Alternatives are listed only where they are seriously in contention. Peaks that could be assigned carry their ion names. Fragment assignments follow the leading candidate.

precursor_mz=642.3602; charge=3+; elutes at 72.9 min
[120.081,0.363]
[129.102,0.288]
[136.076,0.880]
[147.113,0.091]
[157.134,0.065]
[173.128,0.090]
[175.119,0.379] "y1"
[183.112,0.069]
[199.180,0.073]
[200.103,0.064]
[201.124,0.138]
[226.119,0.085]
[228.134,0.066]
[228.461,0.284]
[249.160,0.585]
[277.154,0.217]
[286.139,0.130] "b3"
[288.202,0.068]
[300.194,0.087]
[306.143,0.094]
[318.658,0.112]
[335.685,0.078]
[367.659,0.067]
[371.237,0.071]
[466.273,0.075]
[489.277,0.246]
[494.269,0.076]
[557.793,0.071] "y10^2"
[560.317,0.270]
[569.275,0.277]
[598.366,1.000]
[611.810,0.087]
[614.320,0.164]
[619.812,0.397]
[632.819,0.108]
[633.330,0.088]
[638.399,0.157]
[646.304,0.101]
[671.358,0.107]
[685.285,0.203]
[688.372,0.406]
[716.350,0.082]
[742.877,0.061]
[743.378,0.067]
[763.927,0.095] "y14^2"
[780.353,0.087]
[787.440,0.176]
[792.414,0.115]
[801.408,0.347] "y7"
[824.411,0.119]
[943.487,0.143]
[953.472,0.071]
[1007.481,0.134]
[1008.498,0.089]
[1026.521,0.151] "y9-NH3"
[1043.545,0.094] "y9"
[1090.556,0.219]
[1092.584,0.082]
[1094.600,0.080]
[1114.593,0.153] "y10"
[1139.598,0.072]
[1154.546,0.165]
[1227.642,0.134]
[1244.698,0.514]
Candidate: GDIISVIIANKPEASLER (90%)
Formula: C84H145N23O28
Calculated mass: 1924.0629 Da
Cleavages seen: 6 of 17
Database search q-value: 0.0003
Organism: Homo sapiens
Order not fixed by the main ion series: G1-I3, S5-I8, N10-K11, P12-E17

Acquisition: Source organism: Homo sapiens. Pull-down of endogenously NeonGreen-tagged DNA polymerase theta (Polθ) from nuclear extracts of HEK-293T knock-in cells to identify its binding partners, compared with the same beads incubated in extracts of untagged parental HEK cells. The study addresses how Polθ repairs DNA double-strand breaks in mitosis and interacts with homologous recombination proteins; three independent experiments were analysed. Enzyme used for proteolysis: trypsin. Precursors were fragmented using HCD; instrument: Orbitrap Exploris 480.